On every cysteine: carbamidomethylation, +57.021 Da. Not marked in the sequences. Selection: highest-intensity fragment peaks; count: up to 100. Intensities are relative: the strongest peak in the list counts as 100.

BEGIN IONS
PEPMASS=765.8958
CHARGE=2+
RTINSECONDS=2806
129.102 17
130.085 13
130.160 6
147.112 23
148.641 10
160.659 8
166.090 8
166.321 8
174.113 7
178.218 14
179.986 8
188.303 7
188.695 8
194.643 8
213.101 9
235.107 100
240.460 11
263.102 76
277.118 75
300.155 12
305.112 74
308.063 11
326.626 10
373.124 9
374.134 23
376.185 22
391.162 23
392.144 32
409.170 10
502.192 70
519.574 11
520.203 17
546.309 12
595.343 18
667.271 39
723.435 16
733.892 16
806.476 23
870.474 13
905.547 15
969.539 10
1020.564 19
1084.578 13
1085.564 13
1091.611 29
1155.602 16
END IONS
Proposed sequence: DFLADVM(ox)KYATIK - 99%
Formula: C70H111N15O21S
Precursor error: -1.9 ppm
Source protein: Porin (Fjoh_1779, A5FJ03)
Protein positions: 155-167
Taxon: Flavobacterium johnsoniae
Precursor neutral mass: 1529.777 Da
Order not fixed by the main ion series: D1-F2, A4-D5, Y9-I12
Marked peaks: 129.10 = y1-H2O, 130.09 = y1-NH3, 147.11 = y1, 235.11 = a2, 263.10 = b2, 300.16 = int(LAD), 376.19 = b3, 595.34 = y5, 723.44 = y6, 733.89 = precursor-CH4SO^2+, 806.48 = y7-CH4SO, 870.47 = y7, 905.55 = y8-CH4SO, 969.54 = y8, 1020.56 = y9-CH4SO, 1091.61 = y10-CH4SO, 1155.60 = y10

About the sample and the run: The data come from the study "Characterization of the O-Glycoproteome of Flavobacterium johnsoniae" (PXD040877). The sample comes from Flavobacterium johnsoniae UW101. Sample details: strain: UW101; extract: SDS-PAGE gel bands, trypsin digest. Cleaved with trypsin. Measurements were performed with Orbitrap Fusion Lumos as the instrument.